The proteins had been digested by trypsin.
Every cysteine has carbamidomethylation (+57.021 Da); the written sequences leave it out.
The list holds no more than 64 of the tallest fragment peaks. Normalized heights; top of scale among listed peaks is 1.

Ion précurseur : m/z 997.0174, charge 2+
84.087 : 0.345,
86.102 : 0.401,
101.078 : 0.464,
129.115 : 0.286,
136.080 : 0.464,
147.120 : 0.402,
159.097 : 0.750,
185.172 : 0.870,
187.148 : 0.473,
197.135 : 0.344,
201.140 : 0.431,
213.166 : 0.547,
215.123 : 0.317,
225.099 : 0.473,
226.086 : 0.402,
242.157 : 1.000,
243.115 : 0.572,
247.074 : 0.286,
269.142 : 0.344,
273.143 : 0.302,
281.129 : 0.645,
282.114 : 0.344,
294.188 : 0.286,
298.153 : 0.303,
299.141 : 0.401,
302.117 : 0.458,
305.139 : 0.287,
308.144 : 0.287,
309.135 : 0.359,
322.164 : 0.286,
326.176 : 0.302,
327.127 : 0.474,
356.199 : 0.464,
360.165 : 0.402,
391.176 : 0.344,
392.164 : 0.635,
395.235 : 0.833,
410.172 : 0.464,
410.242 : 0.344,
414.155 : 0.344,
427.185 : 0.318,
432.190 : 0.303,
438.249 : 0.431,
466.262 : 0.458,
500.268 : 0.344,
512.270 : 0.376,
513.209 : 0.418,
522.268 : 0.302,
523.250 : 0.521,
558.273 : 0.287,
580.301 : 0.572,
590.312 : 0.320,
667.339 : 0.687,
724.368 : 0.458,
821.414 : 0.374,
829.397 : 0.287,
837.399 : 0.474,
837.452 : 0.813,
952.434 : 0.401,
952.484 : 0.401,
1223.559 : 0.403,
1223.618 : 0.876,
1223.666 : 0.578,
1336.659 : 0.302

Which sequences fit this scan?
VLQNTTIGTLDLGSNATFK
Match probability: 99%

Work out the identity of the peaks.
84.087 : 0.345 ?,
86.102 : 0.401 ?,
101.078 : 0.464 ?,
129.115 : 0.286 ?,
136.080 : 0.464 ?,
147.120 : 0.402 ?,
159.097 : 0.750 ?,
185.172 : 0.870 a(2),
187.148 : 0.473 ?,
197.135 : 0.344 ?,
201.140 : 0.431 ?,
213.166 : 0.547 b(2),
215.123 : 0.317 ?,
225.099 : 0.473 ?,
226.086 : 0.402 ?,
242.157 : 1.000 ?,
243.115 : 0.572 ?,
247.074 : 0.286 ?,
269.142 : 0.344 ?,
273.143 : 0.302 ?,
281.129 : 0.645 ?,
282.114 : 0.344 ?,
294.188 : 0.286 y(2),
298.153 : 0.303 ?,
299.141 : 0.401 ?,
302.117 : 0.458 ?,
305.139 : 0.287 ?,
308.144 : 0.287 ?,
309.135 : 0.359 ?,
322.164 : 0.286 ?,
326.176 : 0.302 ?,
327.127 : 0.474 ?,
356.199 : 0.464 internal LQN,
360.165 : 0.402 ?,
391.176 : 0.344 ?,
392.164 : 0.635 ?,
395.235 : 0.833 y(3),
410.172 : 0.464 ?,
410.242 : 0.344 ?,
414.155 : 0.344 ?,
427.185 : 0.318 ?,
432.190 : 0.303 ?,
438.249 : 0.431 b(4)-NH3,
466.262 : 0.458 y(4),
500.268 : 0.344 ?,
512.270 : 0.376 ?,
513.209 : 0.418 ?,
522.268 : 0.302 ?,
523.250 : 0.521 ?,
558.273 : 0.287 ?,
580.301 : 0.572 y(5),
590.312 : 0.320 ?,
667.339 : 0.687 y(6),
724.368 : 0.458 y(7),
821.414 : 0.374 ?,
829.397 : 0.287 ?,
837.399 : 0.474 ?,
837.452 : 0.813 y(8),
952.434 : 0.401 ?,
952.484 : 0.401 y(9),
1223.559 : 0.403 ?,
1223.618 : 0.876 y(12),
1223.666 : 0.578 ?,
1336.659 : 0.302 y(13)

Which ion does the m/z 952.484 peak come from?
The m/z 952.484 peak is y(9), meaning the last 9 residues (DLGSNATFK), charge 1+.

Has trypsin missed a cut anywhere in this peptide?
Zero missed sites.